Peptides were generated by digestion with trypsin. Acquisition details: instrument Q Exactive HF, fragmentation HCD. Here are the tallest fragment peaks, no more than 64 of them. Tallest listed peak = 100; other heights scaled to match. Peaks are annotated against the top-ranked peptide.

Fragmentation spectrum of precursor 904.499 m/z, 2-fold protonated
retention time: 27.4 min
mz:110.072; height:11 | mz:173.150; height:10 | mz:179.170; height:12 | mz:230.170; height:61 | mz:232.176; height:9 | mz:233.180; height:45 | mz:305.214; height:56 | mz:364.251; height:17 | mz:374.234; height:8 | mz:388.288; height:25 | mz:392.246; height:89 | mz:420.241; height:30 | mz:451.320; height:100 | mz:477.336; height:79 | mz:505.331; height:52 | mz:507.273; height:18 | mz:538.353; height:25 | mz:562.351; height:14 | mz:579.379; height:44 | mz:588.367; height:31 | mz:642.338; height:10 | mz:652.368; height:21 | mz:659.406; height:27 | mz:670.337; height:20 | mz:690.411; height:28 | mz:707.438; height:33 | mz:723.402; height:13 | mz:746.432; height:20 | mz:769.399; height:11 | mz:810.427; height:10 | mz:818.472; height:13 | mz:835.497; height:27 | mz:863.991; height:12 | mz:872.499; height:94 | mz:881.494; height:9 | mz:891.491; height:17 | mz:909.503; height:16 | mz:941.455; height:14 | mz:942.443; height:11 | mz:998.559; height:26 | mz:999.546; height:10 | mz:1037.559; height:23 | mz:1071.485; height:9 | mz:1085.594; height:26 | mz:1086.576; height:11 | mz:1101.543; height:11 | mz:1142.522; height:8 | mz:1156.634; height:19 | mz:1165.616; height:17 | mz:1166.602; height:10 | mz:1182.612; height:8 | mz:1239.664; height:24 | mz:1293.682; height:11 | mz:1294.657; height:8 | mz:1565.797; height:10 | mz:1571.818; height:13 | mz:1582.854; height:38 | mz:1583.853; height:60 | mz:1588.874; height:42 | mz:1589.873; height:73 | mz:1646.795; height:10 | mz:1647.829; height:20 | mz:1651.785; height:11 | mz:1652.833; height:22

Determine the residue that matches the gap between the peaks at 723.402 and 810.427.
The gap comes to 87.025. The residue that fits is serine (S), residue mass 87.032.

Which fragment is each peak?
y(1) +K[+304.2071] 451.320
y(2) +Q 579.379
y(3) +Q 707.438
y(4) +Q 835.497
y(5) +Y 998.559
y(6) +S 1085.594
y(7) +A 1156.634
b(1) +[+304.2071]-S 392.246
b(2) +I 505.331
b(3) +M[+15.9949] 652.368
b(4) +A 723.402
b(5) +S 810.427
y(2)-NH3 562.351
y(3)-NH3 690.411
y(4)-NH3 818.472
y(8)-CH4SO 1239.664
b(3)-CH4SO 588.367
b(4)-CH4SO 659.406
b(5)-CH4SO 746.432
b(6)-CH4SO 909.503
b(7)-CH4SO 1037.559
b(8)-CH4SO 1165.616
b(9)-CH4SO 1293.682
a(1) 364.251
a(2) 477.336
p-CH4SO++ 872.499
cleaved tag 305.214

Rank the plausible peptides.
  [+304.2071]-SIM[+15.9949]ASYQQQK[+304.2071] | high

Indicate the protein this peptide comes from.
Elongator complex protein 1 (ELP1, O95163), residues 1295 to 1304.

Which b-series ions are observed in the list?
b1, b2, b3, b4 and b5.

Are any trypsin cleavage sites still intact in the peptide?
No missed cleavages.